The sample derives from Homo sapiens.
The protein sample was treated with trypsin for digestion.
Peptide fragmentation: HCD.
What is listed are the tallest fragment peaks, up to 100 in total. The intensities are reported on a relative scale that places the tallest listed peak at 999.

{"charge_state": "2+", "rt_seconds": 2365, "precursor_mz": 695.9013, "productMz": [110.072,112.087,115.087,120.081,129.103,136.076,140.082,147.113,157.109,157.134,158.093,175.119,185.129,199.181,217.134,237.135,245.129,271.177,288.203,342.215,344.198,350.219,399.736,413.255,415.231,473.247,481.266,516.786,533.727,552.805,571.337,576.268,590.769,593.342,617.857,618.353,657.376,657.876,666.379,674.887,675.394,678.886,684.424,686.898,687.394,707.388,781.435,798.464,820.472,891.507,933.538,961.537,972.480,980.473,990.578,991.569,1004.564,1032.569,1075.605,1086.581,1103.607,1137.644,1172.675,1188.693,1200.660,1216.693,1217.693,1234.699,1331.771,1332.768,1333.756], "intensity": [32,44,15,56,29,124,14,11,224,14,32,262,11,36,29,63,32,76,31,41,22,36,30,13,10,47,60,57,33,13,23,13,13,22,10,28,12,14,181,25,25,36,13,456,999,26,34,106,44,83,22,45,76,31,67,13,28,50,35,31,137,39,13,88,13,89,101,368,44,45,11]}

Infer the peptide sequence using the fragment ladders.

The precursor at m/z 695.9013, charge 2+, has a neutral mass of 1389.788 Da.

y series, reading in from the C-terminus, initial value water plus a proton (19.018):
y1 175.119: +156.101 = R
y2 288.203: +113.084 = L/I
y 593.342: +305.139 = a gap of unknown composition
y 707.388: +114.046 = N
y 820.472: +113.084 = L/I
y 891.507: +71.035 = A
y 990.578: +99.071 = V
y 1137.644: +147.066 = F
y 1234.699: +97.055 = P
From the final y ion to the whole peptide (MH+): 156.10 = R

b ladder, read from the N-terminal end, beginning with a proton (1.007):
b 571.337: +570.330 = a gap of unknown composition
b 684.424: +113.087 = L/I
b 798.464: +114.040 = N
b 961.537: +163.073 = Y
b 1032.569: +71.032 = A
b 1103.607: +71.038 = A
b 1216.693: +113.086 = L/I
MH+ - H2O - last b ion: 156.09 = R

The sequence assigned to this spectrum is RPFVAINYAAIR, and its computed mass is 1389.788 Da. These steps cannot tell L from I.

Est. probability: 99%
Peak identities:
112.087 imm R-NH3
120.081 imm F
136.076 imm Y
157.109 y1-H2O+
157.134 internal-AI-CO
158.093 y1-NH3+
175.119 y1+
185.129 internal-AI
217.134 internal-PF-CO
237.135 b2-NH3+
245.129 internal-PF
271.177 y2-NH3+
288.203 y2+
342.215 y3-NH3+
344.198 internal-PFV
399.736 b7++
413.255 y4-NH3+
481.266 b8++
516.786 b9++
571.337 b5+
593.342 y5+
617.857 y11++
684.424 b6+
686.898 precursor-H2O++
687.394 precursor-NH3++
707.388 y6+
781.435 b7-NH3+
798.464 b7+
820.472 y7+
891.507 y8+
933.538 a8+
961.537 b8+
990.578 y9+
1032.569 b9+
1075.605 a10+
1086.581 b10-NH3+
1103.607 b10+
1137.644 y10+
1188.693 a11+
1216.693 b11+
1217.693 b11+ isotope
1234.699 y11+